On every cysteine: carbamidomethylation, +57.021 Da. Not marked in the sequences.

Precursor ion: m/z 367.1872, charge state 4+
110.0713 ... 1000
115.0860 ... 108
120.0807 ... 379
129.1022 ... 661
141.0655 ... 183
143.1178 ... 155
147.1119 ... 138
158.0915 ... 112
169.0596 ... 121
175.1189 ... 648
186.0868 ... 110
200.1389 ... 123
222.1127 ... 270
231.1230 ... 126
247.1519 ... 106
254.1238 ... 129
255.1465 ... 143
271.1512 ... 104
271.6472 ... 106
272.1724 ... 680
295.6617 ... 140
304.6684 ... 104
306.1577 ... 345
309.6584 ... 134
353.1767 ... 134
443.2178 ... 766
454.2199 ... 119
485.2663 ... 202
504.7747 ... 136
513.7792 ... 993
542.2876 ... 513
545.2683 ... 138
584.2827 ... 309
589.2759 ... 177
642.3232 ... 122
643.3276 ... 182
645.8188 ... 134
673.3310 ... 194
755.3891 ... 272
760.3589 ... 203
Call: ANLNRHSMVHMR, firm
Mods: none | Formula: C59H100N24O16S2 | Theoretical neutral mass: 1464.7191 Da | Backbone bonds with an ion: 8 of 11 | Precursor neutral mass: 1464.720 Da | Order taken from the database: A1-N2, N4-H6
Fragment matches: y1 +R (175.1189), y2 +M (306.1577), y3 +H (443.2178), y3++ (222.1127), y4 +V (542.2876), y4++ (271.6472), y5 +M (673.3310), y6 +S (760.3589), y6+++ (254.1238), y9++ +NRH (584.2827), b2 +AN (186.0868), b2-NH3 (169.0596), b8-NH3++ (454.2199), a2 (158.0915), int(NR) (271.1512), immonium H (110.0713)

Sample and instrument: Experimental condition: run type: standard. Fragmentation technique: HCD. Origin: chemical peptide synthesis.